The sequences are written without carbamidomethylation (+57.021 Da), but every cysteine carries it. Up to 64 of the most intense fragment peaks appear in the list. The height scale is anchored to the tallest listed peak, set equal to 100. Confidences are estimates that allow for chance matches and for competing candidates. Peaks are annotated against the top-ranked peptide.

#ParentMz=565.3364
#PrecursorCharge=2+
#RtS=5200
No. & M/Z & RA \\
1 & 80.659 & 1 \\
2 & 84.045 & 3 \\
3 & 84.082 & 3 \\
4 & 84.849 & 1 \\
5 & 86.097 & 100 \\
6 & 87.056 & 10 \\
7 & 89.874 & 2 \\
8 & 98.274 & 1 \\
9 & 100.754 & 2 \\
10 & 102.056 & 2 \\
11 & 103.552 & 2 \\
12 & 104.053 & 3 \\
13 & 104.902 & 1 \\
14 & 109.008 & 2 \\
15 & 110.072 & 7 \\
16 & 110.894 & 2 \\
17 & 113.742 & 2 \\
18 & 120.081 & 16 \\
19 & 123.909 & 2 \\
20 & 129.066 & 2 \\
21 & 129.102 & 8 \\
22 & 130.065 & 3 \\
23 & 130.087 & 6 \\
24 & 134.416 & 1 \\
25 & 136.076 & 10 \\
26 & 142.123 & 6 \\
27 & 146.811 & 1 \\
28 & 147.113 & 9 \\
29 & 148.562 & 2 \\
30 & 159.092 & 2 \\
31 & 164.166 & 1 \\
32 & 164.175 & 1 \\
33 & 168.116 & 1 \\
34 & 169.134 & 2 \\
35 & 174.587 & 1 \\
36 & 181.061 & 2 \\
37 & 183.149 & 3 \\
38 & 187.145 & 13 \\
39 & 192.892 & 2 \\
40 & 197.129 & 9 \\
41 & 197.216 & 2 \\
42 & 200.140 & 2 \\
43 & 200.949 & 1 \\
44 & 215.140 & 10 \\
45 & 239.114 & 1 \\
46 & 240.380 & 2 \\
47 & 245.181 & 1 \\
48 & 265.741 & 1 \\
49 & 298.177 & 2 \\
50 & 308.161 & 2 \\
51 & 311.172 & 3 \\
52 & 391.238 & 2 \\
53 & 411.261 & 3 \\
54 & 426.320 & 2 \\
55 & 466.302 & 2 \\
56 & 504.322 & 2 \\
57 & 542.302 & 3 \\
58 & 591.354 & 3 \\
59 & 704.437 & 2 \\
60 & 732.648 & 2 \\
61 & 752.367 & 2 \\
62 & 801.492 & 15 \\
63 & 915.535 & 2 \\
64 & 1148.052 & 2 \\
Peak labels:
147.113  y1 +K
391.238  y3 +MI
504.322  y4 +L
591.354  y5 +S
704.437  y6 +L
801.492  y7 +P
915.535  y8 +N
215.140  b2 +IT
129.102  y1-H2O
130.087  y1-NH3
197.129  b2-H2O
311.172  b3-H2O
187.145  a2
298.177  int PLS
411.261  int PLSL
542.302  int PLSLM
84.082  Imm-K-NH3
86.097  Imm-L/I
87.056  Imm-N
104.053  Imm-M
Peptide: ITNPLSLMIK (prob. 99%)
PTMs: none | Elemental formula: C51H92N12O14S | Theoretical neutral mass: 1128.6577 Da | Mass error: +0.5 ppm | Intensity explained: 66% | Cleavages seen: 7 of 9 | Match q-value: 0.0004 | Order not shown by the fragments: I1-T2, M8-I9

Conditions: Enzyme: trypsin. Which instrument? Q Exactive.